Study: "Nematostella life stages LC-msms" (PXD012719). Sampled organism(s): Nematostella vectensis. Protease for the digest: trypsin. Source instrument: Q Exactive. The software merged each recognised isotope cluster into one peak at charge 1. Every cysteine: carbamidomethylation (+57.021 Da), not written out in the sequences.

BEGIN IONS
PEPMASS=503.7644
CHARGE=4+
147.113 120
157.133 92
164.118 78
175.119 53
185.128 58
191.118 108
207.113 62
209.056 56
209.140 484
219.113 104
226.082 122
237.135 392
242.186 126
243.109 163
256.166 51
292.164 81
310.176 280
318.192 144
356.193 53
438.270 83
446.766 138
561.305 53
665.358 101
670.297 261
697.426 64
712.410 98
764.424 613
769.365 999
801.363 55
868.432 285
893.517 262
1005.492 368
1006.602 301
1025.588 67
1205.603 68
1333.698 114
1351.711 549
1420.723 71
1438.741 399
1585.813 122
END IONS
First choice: NQLAFSPNDHTVHIYKK
Estimated confidence: very high, 98%
Modifications: none
Elemental formula: C91H138N26O26
Theoretical neutral mass: 2011.0276 Da
Precursor error: +0.5 ppm
Explained intensity: 24%
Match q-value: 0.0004
Species: Nematostella vectensis
Observed mass: 2011.028 Da
Peak labels: 147.113 y_1+, 438.270 y_3+, 1025.588 y_8+, 1351.711 y_11+, 1438.741 y_12+, 1585.813 y_13+, 243.109 b_2+, 356.193 b_3+, 1333.698 y_11-H2O+, 1420.723 y_12-H2O+, 226.082 b_2-NH3+